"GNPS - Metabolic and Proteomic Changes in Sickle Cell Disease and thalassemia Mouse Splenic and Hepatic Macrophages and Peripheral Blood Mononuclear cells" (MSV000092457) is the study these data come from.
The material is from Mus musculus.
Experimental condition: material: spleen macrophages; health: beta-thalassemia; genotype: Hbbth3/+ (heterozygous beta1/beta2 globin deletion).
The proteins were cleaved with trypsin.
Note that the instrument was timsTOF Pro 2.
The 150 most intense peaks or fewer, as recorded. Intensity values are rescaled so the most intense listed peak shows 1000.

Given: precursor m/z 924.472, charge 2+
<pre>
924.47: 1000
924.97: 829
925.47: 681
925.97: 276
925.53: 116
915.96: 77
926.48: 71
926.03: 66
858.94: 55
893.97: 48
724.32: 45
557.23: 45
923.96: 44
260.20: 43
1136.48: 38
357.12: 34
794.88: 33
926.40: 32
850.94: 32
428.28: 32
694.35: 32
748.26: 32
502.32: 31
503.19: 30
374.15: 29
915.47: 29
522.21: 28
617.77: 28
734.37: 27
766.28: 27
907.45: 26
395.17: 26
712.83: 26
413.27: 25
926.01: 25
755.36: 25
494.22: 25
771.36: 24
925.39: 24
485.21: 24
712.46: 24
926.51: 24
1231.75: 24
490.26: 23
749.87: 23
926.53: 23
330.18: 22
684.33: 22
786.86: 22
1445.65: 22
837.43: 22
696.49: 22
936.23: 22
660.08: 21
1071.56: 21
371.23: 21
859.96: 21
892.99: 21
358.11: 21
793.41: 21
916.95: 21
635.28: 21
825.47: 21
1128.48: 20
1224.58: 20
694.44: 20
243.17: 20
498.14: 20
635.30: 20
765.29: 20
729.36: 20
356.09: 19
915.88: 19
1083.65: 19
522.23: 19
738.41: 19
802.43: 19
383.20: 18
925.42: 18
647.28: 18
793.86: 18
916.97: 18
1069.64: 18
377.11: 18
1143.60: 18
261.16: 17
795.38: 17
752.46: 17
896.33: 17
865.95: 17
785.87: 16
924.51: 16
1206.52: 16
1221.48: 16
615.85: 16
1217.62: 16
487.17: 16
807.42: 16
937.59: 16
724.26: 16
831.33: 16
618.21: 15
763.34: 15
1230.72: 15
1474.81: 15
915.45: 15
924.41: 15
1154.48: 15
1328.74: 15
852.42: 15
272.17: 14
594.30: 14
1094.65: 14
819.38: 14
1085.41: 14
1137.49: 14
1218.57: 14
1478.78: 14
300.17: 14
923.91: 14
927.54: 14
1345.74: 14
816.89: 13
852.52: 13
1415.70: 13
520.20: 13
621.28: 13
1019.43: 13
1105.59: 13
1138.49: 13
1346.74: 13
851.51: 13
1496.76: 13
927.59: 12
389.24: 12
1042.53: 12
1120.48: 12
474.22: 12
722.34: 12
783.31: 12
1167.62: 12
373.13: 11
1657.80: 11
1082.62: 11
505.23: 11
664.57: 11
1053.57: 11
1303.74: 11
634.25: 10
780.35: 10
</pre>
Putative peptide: MNQEDFQSRPILELK [99%]
Molecular formula: C80H130N22O26S
Monoisotopic mass: 1846.9247 Da
Matched intensity: 60%
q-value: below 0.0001
Source protein: Engulfment and cell motility protein 1 (Elmo1, Q8BPU7)
Position in protein: 523-537
Protein's organism: Mus musculus
Marked peaks: 260.20 y2 +LK, 389.24 y3 +E, 502.32 y4 +L, 712.46 y6 +PI, 1083.65 y9 +QSR, 1230.72 y10 +F, 1345.74 y11 +D, 1474.81 y12 +E, 858.94 y14^2 +NQ, 374.15 b3 +MNQ, 503.19 b4 +E, 618.21 b5 +D, 765.29 b6 +F, 1136.48 b9 +QSR, 794.88 b13^2, 243.17 y2-NH3, 371.23 y3-H2O, 694.44 y6-H2O, 937.59 y8-H2O, 1328.74 y11-NH3, 793.41 y13-NH3^2, 357.12 b3-NH3, 748.26 b6-NH3, 785.87 b13-H2O^2, 915.47 precursor-H2O^2, 915.96 precursor-NH3^2, 924.47 precursor^2, 520.20 int. QEDF, 795.38 b13^2 iso1, 924.97 precursor^2 iso1, 925.47 precursor^2 iso2, 925.97 precursor^2 iso3, 1137.49 b9 iso1, 1138.49 b9 iso2, 1346.74 y11 iso1